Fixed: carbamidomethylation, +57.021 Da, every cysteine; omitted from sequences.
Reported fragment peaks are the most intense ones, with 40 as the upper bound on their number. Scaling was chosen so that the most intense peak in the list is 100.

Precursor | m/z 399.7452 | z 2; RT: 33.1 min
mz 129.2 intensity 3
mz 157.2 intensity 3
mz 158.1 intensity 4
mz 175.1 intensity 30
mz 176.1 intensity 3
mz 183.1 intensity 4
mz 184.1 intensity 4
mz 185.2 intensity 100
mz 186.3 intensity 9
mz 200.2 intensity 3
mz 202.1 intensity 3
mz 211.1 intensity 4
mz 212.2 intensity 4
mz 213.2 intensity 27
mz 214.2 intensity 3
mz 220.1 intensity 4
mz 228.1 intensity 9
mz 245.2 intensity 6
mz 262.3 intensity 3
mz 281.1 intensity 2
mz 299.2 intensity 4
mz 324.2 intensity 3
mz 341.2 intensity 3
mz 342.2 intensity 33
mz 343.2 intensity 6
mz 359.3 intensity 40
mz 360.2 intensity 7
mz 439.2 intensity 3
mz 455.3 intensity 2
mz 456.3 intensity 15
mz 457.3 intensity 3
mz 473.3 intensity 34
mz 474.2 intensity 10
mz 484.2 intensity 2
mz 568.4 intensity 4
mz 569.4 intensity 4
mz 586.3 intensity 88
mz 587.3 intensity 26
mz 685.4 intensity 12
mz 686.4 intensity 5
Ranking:
1. LVINPSR | very high, 99%
Modified residues: none
Molecular formula: C35H63N11O10
Calculated monoisotopic mass: 797.4759 Da
Explained intensity: 87%
Cleavages seen: 6 of 6
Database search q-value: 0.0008
Protein: Polyribonucleotide nucleotidyltransferase (pnp, A0AAC9CYT4)
Location: 163-169
Observed mass: 797.476 Da
Annotated peaks: 157.2 -> y(1)-H2O, 158.1 -> y(1)-NH3, 175.1 -> y(1), 185.2 -> a(2), 213.2 -> b(2), 228.1 -> y(4)-H2O++, 245.2 -> y(2)-NH3, 262.3 -> y(2), 341.2 -> y(3)-H2O, 342.2 -> y(3)-NH3, 359.3 -> y(3), 360.2 -> y(3) M+1, 455.3 -> y(4)-H2O, 456.3 -> y(4)-NH3, 457.3 -> y(4)-NH3 M+1, 473.3 -> y(4), 474.2 -> y(4) M+1, 568.4 -> y(5)-H2O, 586.3 -> y(5), 587.3 -> y(5) M+1, 685.4 -> y(6), 686.4 -> y(6) M+1

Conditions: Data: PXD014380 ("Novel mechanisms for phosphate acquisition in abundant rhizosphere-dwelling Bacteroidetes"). The sample material stems from Flavobacterium sp. 316. Experimental condition: strain: DSM2064 (UW101); treatment: phosphate replete; dose: 1.4 mM KH2PO4; medium: Minimal A medium with glucose. Peptides were produced with trypsin as the protease. Instrument | Orbitrap Fusion ETD. Low-resolution MS/MS; allow 0.5 m/z on fragment masses.